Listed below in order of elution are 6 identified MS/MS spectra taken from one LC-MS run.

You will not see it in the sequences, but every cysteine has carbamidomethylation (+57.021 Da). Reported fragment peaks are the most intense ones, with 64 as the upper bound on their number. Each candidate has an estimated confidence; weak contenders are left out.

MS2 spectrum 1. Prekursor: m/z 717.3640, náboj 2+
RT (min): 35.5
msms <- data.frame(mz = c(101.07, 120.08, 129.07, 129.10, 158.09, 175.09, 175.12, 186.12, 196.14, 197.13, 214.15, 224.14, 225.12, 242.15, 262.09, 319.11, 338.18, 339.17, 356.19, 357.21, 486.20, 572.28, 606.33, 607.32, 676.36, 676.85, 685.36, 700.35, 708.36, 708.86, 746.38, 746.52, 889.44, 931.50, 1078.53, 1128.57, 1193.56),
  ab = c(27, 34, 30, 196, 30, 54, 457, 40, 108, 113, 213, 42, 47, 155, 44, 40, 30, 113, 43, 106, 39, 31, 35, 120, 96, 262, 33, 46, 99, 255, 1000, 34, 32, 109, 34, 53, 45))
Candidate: QLNM[Oxidation]GKPPVYDR
Confidence: 90%
Alternatives: n/a
Error: +0.1 ppm
Cleavages seen: 5 of 11
Protein match: Glutamate--tRNA ligase 1 (gltX1, A1B0F1)
Neutral mass: 1432.713 Da
Peaks accounted for:
| m/z | ion |
|---|---|
| 746.38 | y6 |
| 175.12 | y1 |
| 708.86 | p-NH3^2 |
| 214.15 | a2 |
| 242.15 | b2 |
| 339.17 | b3-NH3 |
| 197.13 | int. PV |
| 931.50 | y8 |
| 708.36 | p-H2O^2 |
| 1128.57 | y10-CH4SO |
| 225.12 | b2-NH3 |
| 262.09 | int. NM[Oxidation] |
| 356.19 | b3 |
| 224.14 | b2-H2O |
| 319.11 | int. NM[Oxidation]G |
| 186.12 | int. GK |
| 486.20 | b4-NH3 |
| 1078.53 | y9 |
| 572.28 | int. PPVYD |
| 158.09 | y1-NH3 |
| 338.18 | b3-H2O |
| 101.07 | a1 |

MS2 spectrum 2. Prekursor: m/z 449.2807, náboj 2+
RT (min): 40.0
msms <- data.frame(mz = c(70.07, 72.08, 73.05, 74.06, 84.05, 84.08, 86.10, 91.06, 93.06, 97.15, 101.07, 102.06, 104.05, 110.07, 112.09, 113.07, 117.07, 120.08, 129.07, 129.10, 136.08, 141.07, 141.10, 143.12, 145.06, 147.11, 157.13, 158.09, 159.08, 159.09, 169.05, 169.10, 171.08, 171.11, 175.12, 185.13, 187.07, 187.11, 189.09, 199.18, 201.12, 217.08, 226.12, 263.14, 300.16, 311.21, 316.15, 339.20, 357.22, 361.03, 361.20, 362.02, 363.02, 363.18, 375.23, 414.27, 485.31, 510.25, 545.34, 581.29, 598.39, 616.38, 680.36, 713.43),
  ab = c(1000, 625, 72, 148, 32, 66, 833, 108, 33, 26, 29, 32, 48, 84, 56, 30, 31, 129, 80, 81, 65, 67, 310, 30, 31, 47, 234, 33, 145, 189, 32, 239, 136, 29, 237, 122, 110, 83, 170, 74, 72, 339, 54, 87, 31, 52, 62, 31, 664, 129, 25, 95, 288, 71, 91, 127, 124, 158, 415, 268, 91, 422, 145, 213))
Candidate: LAPAGLTVR
Confidence: 99%
Alternatives: n/a
Error: +2.8 ppm
Cleavages seen: 5 of 8
Protein match: Two component transcriptional regulator, winged helix family (Pden_0310, A1AYT0)
Neutral mass: 896.547 Da
Peaks accounted for:
| m/z | ion |
|---|---|
| 70.07 | immonium P |
| 86.10 | immonium L/I |
| 357.22 | y7^2 |
| 72.08 | immonium V |
| 616.38 | y6 |
| 545.34 | y5 |
| 141.10 | int. AP-CO |
| 169.10 | int. AP |
| 175.12 | y1 |
| 157.13 | a2 |
| 713.43 | y7 |
| 74.06 | immonium T |
| 185.13 | b2 |
| 375.23 | y3 |
| 129.07 | int. AG |
| 201.12 | int. TV |
| 112.09 | immonium R-NH3 |
| 226.12 | int. PAG |
| 158.09 | y1-NH3 |
| 339.20 | int. PAGL |
| 143.12 | int. GL-CO |
| 171.11 | int. GL |
| 101.07 | int. AG-CO |
Probable co-eluting peptide: TDVAFGMR, charge 2, m/z 448.72; its peaks: b2 217.08, b3 316.15, y3 363.18, y4 510.25, y5 581.29, y6 680.36

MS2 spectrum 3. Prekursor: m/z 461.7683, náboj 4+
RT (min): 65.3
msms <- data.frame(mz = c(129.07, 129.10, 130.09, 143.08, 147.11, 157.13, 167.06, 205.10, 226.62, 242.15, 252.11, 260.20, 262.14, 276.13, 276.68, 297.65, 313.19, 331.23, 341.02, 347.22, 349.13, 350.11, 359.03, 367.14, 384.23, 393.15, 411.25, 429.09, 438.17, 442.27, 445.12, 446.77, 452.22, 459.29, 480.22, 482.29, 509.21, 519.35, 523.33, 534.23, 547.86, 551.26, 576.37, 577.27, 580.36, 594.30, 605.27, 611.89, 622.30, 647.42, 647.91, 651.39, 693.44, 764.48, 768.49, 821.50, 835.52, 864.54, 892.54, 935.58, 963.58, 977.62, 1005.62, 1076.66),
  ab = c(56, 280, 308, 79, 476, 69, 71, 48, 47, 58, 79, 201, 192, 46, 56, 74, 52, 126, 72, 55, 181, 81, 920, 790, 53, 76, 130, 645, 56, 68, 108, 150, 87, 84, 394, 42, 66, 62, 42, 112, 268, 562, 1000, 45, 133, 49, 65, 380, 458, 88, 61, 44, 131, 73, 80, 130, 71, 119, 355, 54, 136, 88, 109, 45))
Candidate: DNHIAAAGGIRPVLQAIK
Confidence: 99%
Alternatives: n/a
Error: +0.7 ppm
Cleavages seen: 12 of 17
Protein match: Probable nicotinate-nucleotide pyrophosphorylase [carboxylating] (Pden_4430, A1BAF0)
Neutral mass: 1843.044 Da
Peaks accounted for:
| m/z | ion |
|---|---|
| 576.37 | y11^2 |
| 367.14 | b3 |
| 551.26 | b5 |
| 147.11 | y1 |
| 622.30 | b6 |
| 480.22 | b4 |
| 611.89 | y12^2 |
| 130.09 | y1-NH3 |
| 129.10 | y1-H2O |
| 547.86 | y10^2 |
| 260.20 | y2 |
| 349.13 | b3-H2O |
| 331.23 | y3 |
| 534.23 | b5-NH3 |
| 452.22 | b10-NH3^2 |
| 459.29 | y4 |
| 350.11 | b3-NH3 |
| 768.49 | y7 |
| 143.08 | int. AA |
| 252.11 | int. NH |
| 442.27 | y4-NH3 |
| 605.27 | b6-NH3 |
| 519.35 | y9^2 |
| 242.15 | int. LQ |
| 129.07 | int. AG |
| 384.23 | int. GGIR |
| 313.19 | int. LQA |
| 594.30 | a6 |
| 276.13 | b5^2 |

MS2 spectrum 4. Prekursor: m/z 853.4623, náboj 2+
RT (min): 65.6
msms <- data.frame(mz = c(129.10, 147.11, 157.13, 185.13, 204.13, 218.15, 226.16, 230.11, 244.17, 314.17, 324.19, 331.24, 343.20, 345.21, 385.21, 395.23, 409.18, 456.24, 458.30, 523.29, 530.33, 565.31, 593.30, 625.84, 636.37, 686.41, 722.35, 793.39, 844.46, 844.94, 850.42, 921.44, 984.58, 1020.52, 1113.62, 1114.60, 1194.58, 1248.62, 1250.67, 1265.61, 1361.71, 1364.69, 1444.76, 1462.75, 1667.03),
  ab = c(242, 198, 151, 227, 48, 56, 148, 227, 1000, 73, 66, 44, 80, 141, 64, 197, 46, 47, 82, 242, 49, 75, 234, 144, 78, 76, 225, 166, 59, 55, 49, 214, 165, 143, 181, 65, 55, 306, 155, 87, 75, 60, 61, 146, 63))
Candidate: AIEAAHEAGAVLDLTPK
Confidence: 99%
Alternatives: n/a
Error: +3.2 ppm
Cleavages seen: 14 of 16
Protein match: Fmu (Sun) domain protein (Pden_2720, A1B5L0)
Neutral mass: 1704.910 Da
Peaks accounted for:
| m/z | ion |
|---|---|
| 244.17 | y2 |
| 1248.62 | b13 |
| 129.10 | y1-H2O |
| 593.30 | b6 |
| 185.13 | b2 |
| 722.35 | b7 |
| 921.44 | b10 |
| 147.11 | y1 |
| 1113.62 | y11 |
| 793.39 | b8 |
| 984.58 | y10 |
| 1250.67 | y12 |
| 157.13 | a2 |
| 226.16 | y2-H2O |
| 1462.75 | b15 |
| 625.84 | y12^2 |
| 1020.52 | b11 |
| 345.21 | y3 |
| 458.30 | y4 |
| 686.41 | y6 |
| 565.31 | a6 |
| 1361.71 | b14 |
| 314.17 | b3 |
| 385.21 | b4 |
| 1444.76 | b15-H2O |
| 844.46 | p-H2O^2 |
| 844.94 | p-NH3^2 |
| 850.42 | b9 |
| 456.24 | b5 |
| 409.18 | int. EAAH |

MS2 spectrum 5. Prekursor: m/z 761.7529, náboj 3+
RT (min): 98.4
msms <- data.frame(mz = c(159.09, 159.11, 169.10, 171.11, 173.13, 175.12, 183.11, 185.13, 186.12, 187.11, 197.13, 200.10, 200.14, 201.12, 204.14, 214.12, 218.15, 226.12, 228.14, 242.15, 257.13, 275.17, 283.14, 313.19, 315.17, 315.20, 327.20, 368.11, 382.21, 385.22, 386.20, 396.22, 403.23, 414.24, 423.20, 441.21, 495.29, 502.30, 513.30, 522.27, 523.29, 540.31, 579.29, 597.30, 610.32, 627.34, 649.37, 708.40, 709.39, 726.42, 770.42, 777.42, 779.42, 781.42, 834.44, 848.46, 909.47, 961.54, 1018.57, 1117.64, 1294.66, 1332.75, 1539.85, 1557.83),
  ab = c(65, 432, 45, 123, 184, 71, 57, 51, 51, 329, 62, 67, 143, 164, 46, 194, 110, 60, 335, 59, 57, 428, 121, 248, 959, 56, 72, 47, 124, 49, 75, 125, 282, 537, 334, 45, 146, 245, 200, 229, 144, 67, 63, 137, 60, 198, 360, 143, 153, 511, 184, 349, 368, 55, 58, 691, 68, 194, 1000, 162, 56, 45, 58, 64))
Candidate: SVQVVNVPGAGGTVGLAQFVQGAK
Confidence: 99%
Alternatives: n/a
Error: -0.6 ppm
Cleavages seen: 17 of 23
Protein match: Uncharacterized protein UPF0065 (Pden_3075, A1B6L2)
Neutral mass: 2282.237 Da
Peaks accounted for:
| m/z | ion |
|---|---|
| 1018.57 | y10 |
| 315.17 | b3 |
| 848.46 | y8 |
| 414.24 | b4 |
| 726.42 | b7 |
| 159.11 | a2 |
| 275.17 | y3 |
| 779.42 | y17^2 |
| 649.37 | y6 |
| 777.42 | y7 |
| 228.14 | int. VQ |
| 187.11 | b2 |
| 403.23 | y4 |
| 313.19 | int. VVN |
| 502.30 | y5 |
| 513.30 | b5 |
| 627.34 | b6 |
| 214.12 | int. VN |
| 961.54 | y9 |
| 770.42 | y17-H2O^2 |
| 201.12 | y2-NH3 |
| 1117.64 | y11 |
| 709.39 | b7-NH3 |
| 495.29 | b5-H2O |
| 200.14 | y2-H2O |
| 708.40 | b7-H2O |
| 396.22 | b4-H2O |
| 171.11 | int. GL |
| 283.14 | int. PGAG |
| 218.15 | y2 |
| 386.20 | y4-NH3 |
| 327.20 | int. VQV |
| 200.10 | int. AQ |
| 1557.83 | y17 |
| 197.13 | int. VP |
| 226.12 | int. PGA |
| 610.32 | b6-NH3 |
| 242.15 | int. GLA |
| 1539.85 | y17-H2O |
| 257.13 | int. QGA |
| 185.13 | int. LA |
| 186.12 | int. VN-CO |
| 385.22 | y4-H2O |
| 169.10 | b2-H2O |
| 1332.75 | y14 |

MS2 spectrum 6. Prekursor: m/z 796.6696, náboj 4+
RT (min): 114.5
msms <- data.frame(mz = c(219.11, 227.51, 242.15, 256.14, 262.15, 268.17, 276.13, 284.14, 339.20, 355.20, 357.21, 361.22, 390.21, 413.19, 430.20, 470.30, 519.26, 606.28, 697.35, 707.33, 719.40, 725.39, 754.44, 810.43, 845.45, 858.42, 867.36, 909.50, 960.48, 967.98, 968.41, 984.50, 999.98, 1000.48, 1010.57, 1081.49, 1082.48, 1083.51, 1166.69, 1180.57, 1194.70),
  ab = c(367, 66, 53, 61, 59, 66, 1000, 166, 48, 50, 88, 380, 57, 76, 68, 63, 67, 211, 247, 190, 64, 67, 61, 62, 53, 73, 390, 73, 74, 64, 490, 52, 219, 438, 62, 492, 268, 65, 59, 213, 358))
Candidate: LATALGARPETLPGLSGLGDLVLTCTSEQSR
Confidence: 90%
Alternatives: n/a
Error: -3.5 ppm
Cleavages seen: 13 of 30
Protein match: Glycerol-3-phosphate dehydrogenase [NAD(P)+] (gpsA, A1B3J7)
Neutral mass: 3182.649 Da
Peaks accounted for:
| m/z | ion |
|---|---|
| 1081.49 | y9 |
| 968.41 | y8 |
| 867.36 | y7 |
| 1194.70 | b12 |
| 1180.57 | y10 |
| 606.28 | y5 |
| 707.33 | y6 |
| 357.21 | b4 |
| 519.26 | y4 |
| 268.17 | b3-H2O |
| 470.30 | b5 |
| 754.44 | b8 |
| 1166.69 | a12 |
| 262.15 | y2 |
| 390.21 | y3 |
| 242.15 | int. ALG |
| 355.20 | int. PGLS |
| 339.20 | b4-H2O |

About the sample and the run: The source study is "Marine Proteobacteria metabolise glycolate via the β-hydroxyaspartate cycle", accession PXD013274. The sample derives from Paracoccus denitrificans PD1222. Conditions of this sample: strain: PD1222; material: cells; time: mid-exponential phase; extract: SDS lysate, tryptic peptides (SP3). The digest was prepared with trypsin. The instrument was Q Exactive.